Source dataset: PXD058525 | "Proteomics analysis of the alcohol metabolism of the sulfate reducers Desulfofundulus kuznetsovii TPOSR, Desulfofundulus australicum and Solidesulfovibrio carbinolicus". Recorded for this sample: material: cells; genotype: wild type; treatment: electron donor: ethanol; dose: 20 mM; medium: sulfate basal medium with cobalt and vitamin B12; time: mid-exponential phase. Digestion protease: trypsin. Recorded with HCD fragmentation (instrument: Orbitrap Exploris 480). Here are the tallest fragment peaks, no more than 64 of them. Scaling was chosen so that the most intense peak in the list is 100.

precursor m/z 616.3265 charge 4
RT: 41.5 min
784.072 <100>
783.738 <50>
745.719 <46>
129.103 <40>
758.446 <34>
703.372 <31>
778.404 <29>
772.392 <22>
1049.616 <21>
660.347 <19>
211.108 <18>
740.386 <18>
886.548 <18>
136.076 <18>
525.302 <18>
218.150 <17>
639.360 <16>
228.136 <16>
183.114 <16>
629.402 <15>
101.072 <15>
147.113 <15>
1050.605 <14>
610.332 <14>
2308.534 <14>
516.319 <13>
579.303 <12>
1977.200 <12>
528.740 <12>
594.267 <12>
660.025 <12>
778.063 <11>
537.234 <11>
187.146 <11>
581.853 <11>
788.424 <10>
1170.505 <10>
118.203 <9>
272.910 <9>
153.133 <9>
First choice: LNQEMRDGLQDIYKEIVQAAK - 99%
Calculated monoisotopic mass: 2461.2635 Da; Explained intensity: 64%; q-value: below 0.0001; From protein: Uncharacterized protein (C3Y92_10690, A0A4P6HKB6); Precursor neutral mass: 2461.277 Da; Order not shown by the fragments: Q3-E4, M5-R6, D7-Q10, V17-A19
Identified fragments: 147.113 = y1 +K; 218.150 = y2 +A; 516.319 = y5 +VQA; 629.402 = y6 +I; 758.446 = y7 +E; 886.548 = y8 +K; 1049.616 = y9 +Y; 525.302 = y9²⁺; 581.853 = y10²⁺ +I; 639.360 = y11²⁺ +D; 660.025 = y17³⁺; 745.719 = y19³⁺ +QE; 783.738 = y20³⁺ +N; 228.136 = b2 +LN; 772.392 = b6; 129.103 = y1-H2O; 211.108 = b2-NH3; 101.072 = imm(Q); 136.076 = imm(Y); 784.072 = y20³⁺ 13C